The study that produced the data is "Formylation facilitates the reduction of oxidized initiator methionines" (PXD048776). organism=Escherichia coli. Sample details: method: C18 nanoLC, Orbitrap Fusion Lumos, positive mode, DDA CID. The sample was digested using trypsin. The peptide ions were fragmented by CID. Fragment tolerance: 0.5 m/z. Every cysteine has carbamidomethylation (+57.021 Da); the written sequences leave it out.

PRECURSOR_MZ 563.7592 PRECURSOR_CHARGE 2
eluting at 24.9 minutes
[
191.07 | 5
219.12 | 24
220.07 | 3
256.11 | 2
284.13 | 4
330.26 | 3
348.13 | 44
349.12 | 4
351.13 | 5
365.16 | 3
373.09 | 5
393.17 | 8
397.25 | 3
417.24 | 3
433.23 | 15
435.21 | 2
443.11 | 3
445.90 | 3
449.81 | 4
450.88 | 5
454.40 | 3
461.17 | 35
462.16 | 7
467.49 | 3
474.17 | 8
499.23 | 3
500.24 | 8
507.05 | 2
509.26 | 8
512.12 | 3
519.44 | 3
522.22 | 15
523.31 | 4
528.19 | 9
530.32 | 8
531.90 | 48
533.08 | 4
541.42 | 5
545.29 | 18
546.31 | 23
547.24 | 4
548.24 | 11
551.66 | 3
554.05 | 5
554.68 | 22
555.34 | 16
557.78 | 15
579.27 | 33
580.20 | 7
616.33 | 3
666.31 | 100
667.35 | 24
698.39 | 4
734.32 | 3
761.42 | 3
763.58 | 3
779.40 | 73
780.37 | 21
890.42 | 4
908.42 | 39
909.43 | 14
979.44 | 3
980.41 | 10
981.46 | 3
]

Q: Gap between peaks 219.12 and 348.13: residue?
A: Spacing 129.01 -> glutamate (E), residue mass 129.04.

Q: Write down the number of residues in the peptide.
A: Number of residues: 10.

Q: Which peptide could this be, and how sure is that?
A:
1. M(+15.99)AEISGEM(+15.99)VK | 99%

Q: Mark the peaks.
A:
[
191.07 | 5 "a2"
219.12 | 24 "b2"
220.07 | 3 "n/a"
256.11 | 2 "n/a"
284.13 | 4 "n/a"
330.26 | 3 "n/a"
348.13 | 44 "b3"
349.12 | 4 "n/a"
351.13 | 5 "n/a"
365.16 | 3 "n/a"
373.09 | 5 "n/a"
393.17 | 8 "y3"
397.25 | 3 "n/a"
417.24 | 3 "n/a"
433.23 | 15 "a4"
435.21 | 2 "n/a"
443.11 | 3 "b4-H2O"
445.90 | 3 "n/a"
449.81 | 4 "n/a"
450.88 | 5 "n/a"
454.40 | 3 "n/a"
461.17 | 35 "b4"
462.16 | 7 "b4 isotope"
467.49 | 3 "n/a"
474.17 | 8 "n/a"
499.23 | 3 "n/a"
500.24 | 8 "n/a"
507.05 | 2 "n/a"
509.26 | 8 "n/a"
512.12 | 3 "n/a"
519.44 | 3 "n/a"
522.22 | 15 "y4"
523.31 | 4 "y4 isotope"
528.19 | 9 "n/a"
530.32 | 8 "b5-H2O"
531.90 | 48 "n/a"
533.08 | 4 "n/a"
541.42 | 5 "n/a"
545.29 | 18 "n/a"
546.31 | 23 "n/a"
547.24 | 4 "n/a"
548.24 | 11 "b5"
551.66 | 3 "n/a"
554.05 | 5 "n/a"
554.68 | 22 "precursor-H2O^2"
555.34 | 16 "n/a"
557.78 | 15 "n/a"
579.27 | 33 "y5"
580.20 | 7 "y5 isotope"
616.33 | 3 "n/a"
666.31 | 100 "y6"
667.35 | 24 "y6 isotope"
698.39 | 4 "n/a"
734.32 | 3 "b7"
761.42 | 3 "y7-H2O"
763.58 | 3 "n/a"
779.40 | 73 "y7"
780.37 | 21 "y7 isotope"
890.42 | 4 "y8-H2O"
908.42 | 39 "y8"
909.43 | 14 "y8 isotope"
979.44 | 3 "y9"
980.41 | 10 "b9"
981.46 | 3 "b9 isotope"
]

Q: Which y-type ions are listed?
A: y3, y4, y5, y6, y7, y8 and y9.

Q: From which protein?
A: Uncharacterized protein YkgE (ykgE, P77252), residues 182 to 191.

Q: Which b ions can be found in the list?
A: b2, b3, b4, b5, b7 and b9.